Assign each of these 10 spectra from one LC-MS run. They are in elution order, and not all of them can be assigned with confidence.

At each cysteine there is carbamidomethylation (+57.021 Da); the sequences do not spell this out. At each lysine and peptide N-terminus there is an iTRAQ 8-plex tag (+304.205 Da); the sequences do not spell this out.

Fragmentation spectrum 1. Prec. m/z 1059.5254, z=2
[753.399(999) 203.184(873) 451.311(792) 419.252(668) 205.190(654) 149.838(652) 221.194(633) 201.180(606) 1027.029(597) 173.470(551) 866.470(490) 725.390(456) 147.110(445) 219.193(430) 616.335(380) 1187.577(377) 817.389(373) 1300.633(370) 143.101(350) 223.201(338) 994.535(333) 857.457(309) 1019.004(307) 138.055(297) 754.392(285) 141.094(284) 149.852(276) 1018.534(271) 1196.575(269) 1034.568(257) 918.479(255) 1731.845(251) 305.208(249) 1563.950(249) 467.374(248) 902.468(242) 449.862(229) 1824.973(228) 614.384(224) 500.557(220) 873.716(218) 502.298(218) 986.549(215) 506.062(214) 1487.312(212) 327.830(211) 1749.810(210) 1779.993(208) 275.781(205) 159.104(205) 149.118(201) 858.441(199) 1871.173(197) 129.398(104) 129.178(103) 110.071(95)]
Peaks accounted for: y1+ at 451.31, y2+ at 614.38, y4+ at 857.46, y7+ at 1187.58, b1+ at 419.25, b4+ at 817.39, b3-CH4SO+ at 616.34, b5-CH4SO+ at 866.47, b6-CH4SO+ at 994.54, parent-CH4SO++ at 1027.03, Imm-H at 110.07, tag ion at 305.21
Candidate: NM(+15.99)NHIQSDNEYK via the M+1 peak
How sure: 75%
Other possibilities: NMNH(+15.99)IQSDNEYK via the M+1 peak (5%); something unlisted (20%)

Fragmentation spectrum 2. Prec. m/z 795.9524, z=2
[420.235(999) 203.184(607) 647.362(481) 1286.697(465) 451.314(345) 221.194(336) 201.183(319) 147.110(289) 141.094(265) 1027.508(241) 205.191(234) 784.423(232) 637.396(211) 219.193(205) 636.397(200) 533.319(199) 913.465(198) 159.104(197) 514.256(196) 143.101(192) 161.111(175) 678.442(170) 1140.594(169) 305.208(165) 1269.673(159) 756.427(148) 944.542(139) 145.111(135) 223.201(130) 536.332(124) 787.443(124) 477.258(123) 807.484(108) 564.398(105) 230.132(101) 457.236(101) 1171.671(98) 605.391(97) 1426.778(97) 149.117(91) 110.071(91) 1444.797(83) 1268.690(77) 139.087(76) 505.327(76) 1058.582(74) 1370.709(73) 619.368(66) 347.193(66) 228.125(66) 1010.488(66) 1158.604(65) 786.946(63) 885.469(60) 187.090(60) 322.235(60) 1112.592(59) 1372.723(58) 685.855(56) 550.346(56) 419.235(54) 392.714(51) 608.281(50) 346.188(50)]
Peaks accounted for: y1+ at 451.31, y2+ at 564.40, y3+ at 678.44, y4+ at 807.48, y5+ at 944.54, y6+ at 1058.58, y7+ at 1171.67, b1+ at 420.24, b2+ at 533.32, b3+ at 647.36, b4+ at 784.42, b4++ at 392.71, b5+ at 913.47, b5++ at 457.24, b6+ at 1027.51, b6++ at 514.26, b7+ at 1140.59, b6-NH3+ at 1010.49, a2+ at 505.33, a3+ at 619.37, a4+ at 756.43, a5+ at 885.47, a7+ at 1112.59, parent-H2O++ at 786.95, parent-NH3++ at 787.44, Imm-H at 110.07
Candidate: DLNHENLK
How sure: 99%

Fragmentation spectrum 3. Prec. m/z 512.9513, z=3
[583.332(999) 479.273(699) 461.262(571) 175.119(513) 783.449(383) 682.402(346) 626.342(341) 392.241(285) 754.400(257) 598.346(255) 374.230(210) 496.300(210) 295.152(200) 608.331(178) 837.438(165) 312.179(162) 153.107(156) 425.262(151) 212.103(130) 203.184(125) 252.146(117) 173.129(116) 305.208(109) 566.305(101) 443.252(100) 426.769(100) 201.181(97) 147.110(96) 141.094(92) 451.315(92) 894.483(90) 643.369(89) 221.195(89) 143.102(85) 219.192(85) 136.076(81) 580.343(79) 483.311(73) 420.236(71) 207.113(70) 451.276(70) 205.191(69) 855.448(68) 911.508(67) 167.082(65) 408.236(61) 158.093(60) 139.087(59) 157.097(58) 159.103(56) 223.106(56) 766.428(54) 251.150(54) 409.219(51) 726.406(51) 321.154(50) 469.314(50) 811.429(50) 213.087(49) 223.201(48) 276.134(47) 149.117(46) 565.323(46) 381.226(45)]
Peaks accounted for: y1+ at 175.12, y2+ at 312.18, y3+ at 425.26, y4+ at 496.30, y5+ at 583.33, y6+ at 682.40, y7+ at 783.45, y8+ at 911.51, b1+ at 392.24, b2+ at 479.27, b3+ at 626.34, b4+ at 754.40, b5+ at 855.45, y1-NH3+ at 158.09, y2-NH3+ at 295.15, y3-NH3+ at 408.24, y5-H2O+ at 565.32, y5-NH3+ at 566.31, y7-NH3+ at 766.43, y8-NH3+ at 894.48, b2-H2O+ at 461.26, b3-H2O+ at 608.33, b5-H2O+ at 837.44, a3+ at 598.35, a4+ at 726.41, LH internal at 251.15, FQ internal at 276.13, SALH internal at 409.22
Candidate: SSFQTVSALHR
How sure: 99%

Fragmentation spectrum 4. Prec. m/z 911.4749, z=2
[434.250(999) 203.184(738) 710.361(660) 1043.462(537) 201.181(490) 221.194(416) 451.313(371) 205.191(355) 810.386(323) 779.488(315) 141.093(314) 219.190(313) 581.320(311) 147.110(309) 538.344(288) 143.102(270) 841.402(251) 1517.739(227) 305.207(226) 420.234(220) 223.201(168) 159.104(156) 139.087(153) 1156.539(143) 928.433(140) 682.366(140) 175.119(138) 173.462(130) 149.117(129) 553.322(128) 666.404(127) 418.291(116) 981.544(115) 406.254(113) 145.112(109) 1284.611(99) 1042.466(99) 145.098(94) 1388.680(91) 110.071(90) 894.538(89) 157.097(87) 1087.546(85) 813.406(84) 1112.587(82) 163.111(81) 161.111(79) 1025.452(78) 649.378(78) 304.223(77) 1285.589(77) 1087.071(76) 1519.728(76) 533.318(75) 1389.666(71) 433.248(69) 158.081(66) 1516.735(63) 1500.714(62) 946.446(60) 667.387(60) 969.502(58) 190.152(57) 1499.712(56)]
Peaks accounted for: y1+ at 451.31, y2+ at 538.34, y3+ at 666.40, y4+ at 779.49, y6+ at 981.54, y7+ at 1112.59, y9+ at 1388.68, b1+ at 434.25, b2+ at 581.32, b3+ at 710.36, b4+ at 841.40, b5+ at 928.43, b6+ at 1043.46, b7+ at 1156.54, b8+ at 1284.61, y3-NH3+ at 649.38, b6-H2O+ at 1025.45, a1+ at 406.25, a2+ at 553.32, a3+ at 682.37, a4+ at 813.41
Candidate: EFEMSN(+0.98)LQSK
How sure: 99%

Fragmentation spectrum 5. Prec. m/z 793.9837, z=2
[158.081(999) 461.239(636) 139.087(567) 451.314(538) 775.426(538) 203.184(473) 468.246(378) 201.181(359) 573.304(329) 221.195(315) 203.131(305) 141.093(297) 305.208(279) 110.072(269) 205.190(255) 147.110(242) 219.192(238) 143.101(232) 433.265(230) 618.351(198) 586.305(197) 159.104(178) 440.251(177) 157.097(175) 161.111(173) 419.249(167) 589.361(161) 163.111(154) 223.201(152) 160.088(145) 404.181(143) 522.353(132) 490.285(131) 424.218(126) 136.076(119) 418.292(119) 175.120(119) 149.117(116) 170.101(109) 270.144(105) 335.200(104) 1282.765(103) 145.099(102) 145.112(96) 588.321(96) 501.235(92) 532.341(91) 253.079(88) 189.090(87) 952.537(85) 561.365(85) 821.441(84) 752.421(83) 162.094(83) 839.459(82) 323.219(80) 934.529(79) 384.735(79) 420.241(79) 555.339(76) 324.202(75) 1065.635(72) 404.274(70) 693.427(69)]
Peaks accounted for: y1+ at 451.31, y2+ at 522.35, b1+ at 433.27, b2+ at 490.29, b3+ at 589.36, b4+ at 752.42, b5+ at 839.46, b6+ at 952.54, b7+ at 1065.64, b5-H2O+ at 821.44, b6-H2O+ at 934.53, a3+ at 561.37, Imm-Y at 136.08
Candidate: QGVYSLLAK
How sure: 90%

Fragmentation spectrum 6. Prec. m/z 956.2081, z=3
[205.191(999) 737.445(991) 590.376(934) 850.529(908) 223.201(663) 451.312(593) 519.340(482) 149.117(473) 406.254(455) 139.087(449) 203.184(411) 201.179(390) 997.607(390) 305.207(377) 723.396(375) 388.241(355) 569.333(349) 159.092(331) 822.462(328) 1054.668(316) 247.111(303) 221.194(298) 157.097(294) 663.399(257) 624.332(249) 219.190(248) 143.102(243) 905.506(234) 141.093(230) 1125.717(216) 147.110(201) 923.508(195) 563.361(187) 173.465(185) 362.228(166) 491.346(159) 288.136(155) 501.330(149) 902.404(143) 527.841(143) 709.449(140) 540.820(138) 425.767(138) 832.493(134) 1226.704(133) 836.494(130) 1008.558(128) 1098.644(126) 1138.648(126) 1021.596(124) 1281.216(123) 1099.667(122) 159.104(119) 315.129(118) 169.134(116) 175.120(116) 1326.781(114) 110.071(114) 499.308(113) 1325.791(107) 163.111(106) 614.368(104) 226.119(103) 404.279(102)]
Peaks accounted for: y1+ at 451.31, y5+ at 1054.67, y5++ at 527.84, y6+ at 1125.72, y6++ at 563.36, y8+ at 1325.79, y8++ at 663.40, y16++ at 1008.56, b1+ at 406.25, b2+ at 519.34, b3+ at 590.38, b4+ at 737.45, b5+ at 850.53, b6+ at 997.61, b7+ at 1098.64, b9+ at 1226.70, b2-H2O+ at 501.33, a2+ at 491.35, a4+ at 709.45, AGAD internal at 315.13
Candidate: TLAFLFTGAAGADAEAGGGKK via the M+1 peak
How sure: 99%

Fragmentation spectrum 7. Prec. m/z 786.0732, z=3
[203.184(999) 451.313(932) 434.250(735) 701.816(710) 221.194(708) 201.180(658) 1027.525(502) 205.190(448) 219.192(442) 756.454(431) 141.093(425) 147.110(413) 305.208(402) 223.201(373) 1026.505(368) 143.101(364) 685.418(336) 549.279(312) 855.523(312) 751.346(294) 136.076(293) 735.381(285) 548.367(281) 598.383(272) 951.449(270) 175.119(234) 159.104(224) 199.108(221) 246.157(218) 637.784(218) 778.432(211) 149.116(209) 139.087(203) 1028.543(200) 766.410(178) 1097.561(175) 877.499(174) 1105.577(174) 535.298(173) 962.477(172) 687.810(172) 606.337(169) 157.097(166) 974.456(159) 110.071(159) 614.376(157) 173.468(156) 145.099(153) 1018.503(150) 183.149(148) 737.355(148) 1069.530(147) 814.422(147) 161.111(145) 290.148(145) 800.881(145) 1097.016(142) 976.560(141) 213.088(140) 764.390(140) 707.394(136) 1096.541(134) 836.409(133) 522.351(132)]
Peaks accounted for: y1+ at 451.31, y2+ at 598.38, y3+ at 685.42, y4+ at 756.45, y5+ at 855.52, b1+ at 434.25, b2+ at 535.30, b3+ at 606.34, b4+ at 735.38, b6+ at 951.45
Candidate: ETAETDTAEQVVASFK, carrying a sodium ion in place of a proton (+21.982 Da) at an undetermined site
How sure: 90%

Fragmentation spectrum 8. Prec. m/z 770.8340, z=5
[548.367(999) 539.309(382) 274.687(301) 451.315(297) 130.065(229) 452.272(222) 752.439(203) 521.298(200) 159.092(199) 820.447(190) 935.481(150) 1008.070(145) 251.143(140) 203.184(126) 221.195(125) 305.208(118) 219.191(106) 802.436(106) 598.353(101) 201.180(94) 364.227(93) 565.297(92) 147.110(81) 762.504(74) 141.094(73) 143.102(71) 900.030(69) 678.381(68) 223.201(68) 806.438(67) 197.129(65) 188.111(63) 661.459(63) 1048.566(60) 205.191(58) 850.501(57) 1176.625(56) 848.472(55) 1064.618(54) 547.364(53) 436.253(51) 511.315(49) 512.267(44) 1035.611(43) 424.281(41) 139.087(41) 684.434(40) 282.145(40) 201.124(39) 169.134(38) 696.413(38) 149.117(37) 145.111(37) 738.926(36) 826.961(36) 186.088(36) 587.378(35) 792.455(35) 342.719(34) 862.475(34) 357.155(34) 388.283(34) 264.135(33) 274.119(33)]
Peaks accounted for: y1+ at 451.32, y2+ at 548.37, y2++ at 274.69, y3+ at 661.46, y4+ at 762.50, y6+ at 1035.61, b2+ at 539.31, b5+ at 820.45, b9++ at 752.44, b11++ at 850.50, b12++ at 900.03, b14++ at 1008.07, b15++ at 1064.62, b2-H2O+ at 521.30, b5-H2O+ at 802.44, b10-NH3++ at 792.46, a1+ at 424.28, a2+ at 511.32, PV-CO internal at 169.13, NA internal at 186.09, PV internal at 197.13, VT internal at 201.12, SPP-H2O internal at 264.14, SW internal at 274.12, SPP internal at 282.15, PVVTD internal at 512.27, PGK internal at 587.38, PPGK internal at 684.43, Imm-W at 159.09
Candidate: FSPPSPPGKPVVTDITENAATVSWTLPK via the M+1 peak
How sure: 80%
Other possibilities: FSPPSPPGKPVVTDITEN(+0.98)AATVSWTLPK (10%)

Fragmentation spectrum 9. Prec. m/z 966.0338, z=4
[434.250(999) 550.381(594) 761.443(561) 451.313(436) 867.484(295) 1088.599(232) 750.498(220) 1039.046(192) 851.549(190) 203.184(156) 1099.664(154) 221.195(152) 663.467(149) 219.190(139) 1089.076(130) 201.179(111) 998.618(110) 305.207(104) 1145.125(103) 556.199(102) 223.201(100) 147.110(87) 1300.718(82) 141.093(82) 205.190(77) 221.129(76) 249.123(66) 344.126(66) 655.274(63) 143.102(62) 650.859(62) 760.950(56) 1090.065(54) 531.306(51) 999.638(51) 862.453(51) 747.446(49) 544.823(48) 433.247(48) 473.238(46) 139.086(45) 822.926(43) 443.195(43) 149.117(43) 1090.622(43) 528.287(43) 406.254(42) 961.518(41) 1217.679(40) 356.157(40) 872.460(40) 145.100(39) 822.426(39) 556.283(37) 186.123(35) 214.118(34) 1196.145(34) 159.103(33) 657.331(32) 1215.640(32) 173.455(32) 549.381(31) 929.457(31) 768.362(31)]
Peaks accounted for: y1+ at 451.31, y2+ at 550.38, y3+ at 663.47, y4+ at 750.50, y5+ at 851.55, y6+ at 998.62, y7+ at 1099.66, b1+ at 434.25, b2+ at 531.31, b5+ at 862.45, b6+ at 961.52, b8++ at 761.44, b10++ at 867.48, b13++ at 1039.05, b14++ at 1088.60, b15++ at 1145.13, b17-NH3++ at 1215.64, a1+ at 406.25, NV-CO internal at 186.12, NV internal at 214.12, TF-CO internal at 221.13, TF internal at 249.12, DPM internal at 344.13, PMDV internal at 443.20, PDPMDV internal at 655.27
Candidate: EPPSFVQKPDPMDVLTGTNVTFTSIVK via the M+1 peak
How sure: 90%
Other possibilities: EPPSFVQKPDPMDVLTGTN(+0.98)VTFTSIVK (10%)

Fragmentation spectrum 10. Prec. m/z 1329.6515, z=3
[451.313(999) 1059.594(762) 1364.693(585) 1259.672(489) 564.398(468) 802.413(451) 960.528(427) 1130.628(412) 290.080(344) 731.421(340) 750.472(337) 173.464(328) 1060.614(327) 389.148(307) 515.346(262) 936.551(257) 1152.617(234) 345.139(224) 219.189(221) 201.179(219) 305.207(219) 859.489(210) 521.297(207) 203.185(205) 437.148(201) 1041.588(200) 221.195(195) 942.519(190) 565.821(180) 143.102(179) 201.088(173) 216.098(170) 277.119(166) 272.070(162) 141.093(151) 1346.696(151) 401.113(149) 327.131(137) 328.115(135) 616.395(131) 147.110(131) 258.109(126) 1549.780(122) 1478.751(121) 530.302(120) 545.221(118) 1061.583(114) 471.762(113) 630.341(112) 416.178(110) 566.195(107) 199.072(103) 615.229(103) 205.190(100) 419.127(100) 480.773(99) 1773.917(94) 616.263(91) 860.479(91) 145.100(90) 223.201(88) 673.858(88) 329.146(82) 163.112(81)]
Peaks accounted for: y1+ at 451.31, y2+ at 564.40, y3+ at 750.47, y5+ at 936.55, y7+ at 1152.62, y9+ at 1364.69, y10+ at 1478.75, y11+ at 1549.78, b2+ at 515.35, b3+ at 616.40, b4+ at 731.42, b5+ at 859.49, b6+ at 960.53, b7+ at 1059.59, b8+ at 1130.63, b9+ at 1259.67, b10+ at 1346.70, b14+ at 1773.92, b6-H2O+ at 942.52, b7-H2O+ at 1041.59, AE internal at 201.09, SQ internal at 216.10, QE internal at 258.11, EC-H2O internal at 272.07, FE internal at 277.12, EC internal at 290.08, QEA internal at 329.15, TDQ internal at 345.14, CEV internal at 389.15, AESQ internal at 416.18, FEC internal at 437.15
Candidate: PLTDQTVAESQEAVFECEVANPDSEGEWLK
How sure: 99%

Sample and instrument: Source organism: Sus scrofa domesticus. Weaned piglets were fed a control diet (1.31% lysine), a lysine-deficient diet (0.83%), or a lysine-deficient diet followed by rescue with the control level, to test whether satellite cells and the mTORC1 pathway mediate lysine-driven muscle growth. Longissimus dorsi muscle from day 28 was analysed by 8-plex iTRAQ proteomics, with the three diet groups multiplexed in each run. The sample: run type: fraction series; strain: Duroc x Landrace x Large White crossbred; material: longissimus dorsi skeletal muscle; multiplexed diets: control (1.31% lysine), lysine deficiency (0.83% lysine), lysine rescue, pooled reference; fraction: 8. Proteins were proteolysed with trypsin. Fragmentation was carried out by HCD, with Orbitrap Fusion as the instrument.